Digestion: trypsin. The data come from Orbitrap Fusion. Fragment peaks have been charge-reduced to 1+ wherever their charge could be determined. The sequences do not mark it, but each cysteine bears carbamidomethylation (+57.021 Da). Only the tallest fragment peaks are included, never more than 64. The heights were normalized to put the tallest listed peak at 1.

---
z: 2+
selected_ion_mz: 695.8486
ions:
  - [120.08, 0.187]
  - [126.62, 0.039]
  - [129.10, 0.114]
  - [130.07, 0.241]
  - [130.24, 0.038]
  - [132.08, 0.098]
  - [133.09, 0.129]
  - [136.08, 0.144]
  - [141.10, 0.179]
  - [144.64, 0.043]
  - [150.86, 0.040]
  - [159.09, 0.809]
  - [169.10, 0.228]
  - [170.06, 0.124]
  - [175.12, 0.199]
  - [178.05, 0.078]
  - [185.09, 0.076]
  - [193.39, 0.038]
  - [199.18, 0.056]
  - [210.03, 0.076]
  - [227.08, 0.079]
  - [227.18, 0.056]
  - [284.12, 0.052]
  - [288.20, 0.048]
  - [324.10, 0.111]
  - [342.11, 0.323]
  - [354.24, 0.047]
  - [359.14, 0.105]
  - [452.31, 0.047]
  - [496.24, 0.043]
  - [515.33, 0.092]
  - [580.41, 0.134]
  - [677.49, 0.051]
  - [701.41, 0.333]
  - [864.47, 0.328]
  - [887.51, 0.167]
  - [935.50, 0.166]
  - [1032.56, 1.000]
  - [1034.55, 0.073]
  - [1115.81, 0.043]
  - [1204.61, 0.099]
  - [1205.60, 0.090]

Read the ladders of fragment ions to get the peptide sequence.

The uncharged mass of the precursor at m/z 695.8486 (2+) is 1389.683 Da.

From the C-terminus, the y series, with water plus one proton (19.018) as its origin:
y1 175.12: +156.10 = R
y2 288.20: +113.08 = L/I
y4 515.33: +227.13 = tentatively A + R, or L/I + N, or Q + V, order unknown
y5 701.41: +186.08 = W
y6 864.47: +163.06 = Y
y7 935.50: +71.03 = A
y8 1032.56: +97.06 = P
y10 1204.61: +172.05 = tentatively D + G, order unknown
From the last y ion up to MH+: 186.08 = W

These singly charged ions give only part of the sequence: W[gap 172.05]PAYW[gap 227.13]LR. Each L may be isoleucine.

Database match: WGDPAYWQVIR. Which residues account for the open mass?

172.05: GD, 172.048 by calculation
227.13: QV, 227.127 by calculation
Peptide mass: 1389.683 Da (calculated).

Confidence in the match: near certain, 99%
Annotated peaks:
ion	m/z
y1	175.12
y2	288.20
y4	515.33
y5	701.41
y6	864.47
y7	935.50
y8	1032.56
y10	1204.61
b3	359.14
PA-CO internal	141.10
PA internal	169.10
DPA internal	284.12
imm. Y	136.08
imm. W	159.09